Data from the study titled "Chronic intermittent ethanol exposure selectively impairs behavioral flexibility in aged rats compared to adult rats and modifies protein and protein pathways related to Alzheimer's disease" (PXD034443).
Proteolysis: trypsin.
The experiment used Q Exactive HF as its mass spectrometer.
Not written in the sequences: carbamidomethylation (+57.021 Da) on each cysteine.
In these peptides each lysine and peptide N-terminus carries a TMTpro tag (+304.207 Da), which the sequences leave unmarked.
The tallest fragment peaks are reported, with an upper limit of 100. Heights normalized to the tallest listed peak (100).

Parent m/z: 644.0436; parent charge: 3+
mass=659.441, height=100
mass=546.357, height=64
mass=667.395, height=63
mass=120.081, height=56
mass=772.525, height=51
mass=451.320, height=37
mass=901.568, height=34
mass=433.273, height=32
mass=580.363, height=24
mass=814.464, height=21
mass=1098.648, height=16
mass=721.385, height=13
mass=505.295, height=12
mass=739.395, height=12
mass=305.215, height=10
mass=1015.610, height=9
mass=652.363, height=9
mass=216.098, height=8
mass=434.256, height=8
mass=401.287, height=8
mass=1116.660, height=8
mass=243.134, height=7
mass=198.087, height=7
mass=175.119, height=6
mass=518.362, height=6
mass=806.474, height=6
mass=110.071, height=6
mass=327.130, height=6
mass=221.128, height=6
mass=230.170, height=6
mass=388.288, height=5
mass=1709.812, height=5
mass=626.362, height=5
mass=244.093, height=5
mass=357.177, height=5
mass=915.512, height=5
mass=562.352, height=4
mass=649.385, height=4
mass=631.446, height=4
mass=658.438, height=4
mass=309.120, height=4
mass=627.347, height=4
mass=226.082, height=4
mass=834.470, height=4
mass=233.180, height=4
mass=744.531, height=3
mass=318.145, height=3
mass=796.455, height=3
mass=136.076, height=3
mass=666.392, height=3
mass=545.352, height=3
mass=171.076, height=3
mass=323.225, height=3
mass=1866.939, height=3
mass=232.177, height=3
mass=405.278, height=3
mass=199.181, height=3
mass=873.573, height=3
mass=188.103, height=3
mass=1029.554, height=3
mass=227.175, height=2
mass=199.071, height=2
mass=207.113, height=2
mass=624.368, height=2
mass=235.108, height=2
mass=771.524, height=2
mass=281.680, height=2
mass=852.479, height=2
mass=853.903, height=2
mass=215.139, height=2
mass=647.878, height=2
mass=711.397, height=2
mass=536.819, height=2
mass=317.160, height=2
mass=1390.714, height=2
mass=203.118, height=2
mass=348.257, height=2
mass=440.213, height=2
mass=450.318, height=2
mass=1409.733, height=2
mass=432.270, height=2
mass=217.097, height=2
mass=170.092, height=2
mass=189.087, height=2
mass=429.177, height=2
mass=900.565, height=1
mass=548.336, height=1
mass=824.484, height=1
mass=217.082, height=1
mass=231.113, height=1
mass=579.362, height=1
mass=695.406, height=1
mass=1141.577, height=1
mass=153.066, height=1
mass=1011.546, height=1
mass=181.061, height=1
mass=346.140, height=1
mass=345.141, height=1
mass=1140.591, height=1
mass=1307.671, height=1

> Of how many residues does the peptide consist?
11 residues in total.

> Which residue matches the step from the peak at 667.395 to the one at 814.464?
The difference is 147.069, which corresponds to phenylalanine (F), residue mass 147.068.

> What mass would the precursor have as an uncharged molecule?
1929.109 Da, i.e. (m/z − 1.00728) × 3.

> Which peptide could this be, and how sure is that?
QILLENTFSEK
Reliability: 99%

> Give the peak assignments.
451.320	y1
580.363	y2
667.395	y3
814.464	y4
915.512	y5
1029.554	y6
433.273	b1
546.357	b2
659.441	b3
772.525	b4
901.568	b5
1015.610	b6
1116.660	b7
562.352	y2-H2O
281.680	y2-H2O++
649.385	y3-H2O
796.455	y4-H2O
1011.546	y6-H2O
1140.591	y7-H2O
1141.577	y7-NH3
1098.648	b7-H2O
405.278	a1
518.362	a2
631.446	a3
744.531	a4
873.573	a5
188.103	int(NT-CO)
189.087	int(SE-CO)
198.087	int(NT-H2O)
199.071	int(SE-H2O)
199.181	int(IL-CO)
207.113	int(FS-CO)
215.139	int(LE-CO)
216.098	int(NT)
217.082	int(SE)
217.097	int(FS-H2O)
226.082	int(EN-H2O)
227.175	int(IL)
235.108	int(FS)
243.134	int(LE)
244.093	int(EN)
327.130	int(ENT-H2O)
345.141	int(ENT)
357.177	int(LEN)
120.081	Imm-F
305.215	whole tag

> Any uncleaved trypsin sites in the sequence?
Zero missed sites.